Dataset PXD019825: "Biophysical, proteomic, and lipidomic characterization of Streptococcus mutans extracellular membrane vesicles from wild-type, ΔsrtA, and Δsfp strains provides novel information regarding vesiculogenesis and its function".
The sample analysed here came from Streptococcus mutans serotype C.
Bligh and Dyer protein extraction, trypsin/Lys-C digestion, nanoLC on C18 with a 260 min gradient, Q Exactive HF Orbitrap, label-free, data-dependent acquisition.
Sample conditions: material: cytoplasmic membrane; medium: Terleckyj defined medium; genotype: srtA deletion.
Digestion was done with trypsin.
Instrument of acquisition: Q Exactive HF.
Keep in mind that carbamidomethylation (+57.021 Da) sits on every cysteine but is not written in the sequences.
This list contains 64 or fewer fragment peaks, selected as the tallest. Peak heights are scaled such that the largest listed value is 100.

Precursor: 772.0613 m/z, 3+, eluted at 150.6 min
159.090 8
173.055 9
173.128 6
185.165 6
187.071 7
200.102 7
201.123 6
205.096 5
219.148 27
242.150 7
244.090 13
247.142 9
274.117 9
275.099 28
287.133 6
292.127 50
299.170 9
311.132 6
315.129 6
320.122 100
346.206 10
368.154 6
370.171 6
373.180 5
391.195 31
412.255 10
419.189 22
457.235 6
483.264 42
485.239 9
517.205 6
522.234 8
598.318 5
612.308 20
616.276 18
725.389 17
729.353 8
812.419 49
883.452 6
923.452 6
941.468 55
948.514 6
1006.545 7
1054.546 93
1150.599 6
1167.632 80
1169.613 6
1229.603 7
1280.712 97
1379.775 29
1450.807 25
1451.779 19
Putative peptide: N[Deamidated]GFVMGEGAAVLILESLEHAQK [95%]
Modified residues: deamidation on N1
Elemental formula: C102H164N26O33S
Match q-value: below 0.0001
Taxon: Streptococcus mutans
Precursor neutral mass: 2313.162 Da
Order not shown by the fragments: N1-G2, M5-A9, A20-K22
Peak labels: 173.055 b2 | 173.128 int. SL-28 | 187.071 int. GE | 200.102 int. AQ | 201.123 int. SL | 205.096 int. GF | 219.148 int. FV-28 | 242.150 int. AAV | 244.090 int. GEG | 247.142 int. FV | 292.127 a3 | 299.170 int. GAAV | 315.129 int. GEGA | 320.122 b3 | 346.206 y3 | 391.195 a4 | 419.189 b4 | 483.264 y4 | 612.308 y5 | 725.389 y6 | 812.419 y7 | 923.452 y8-18 | 941.468 y8 | 1054.546 y9 | 1150.599 y10-17 | 1167.632 y10 | 1280.712 y11 | 1379.775 y12 | 1450.807 y13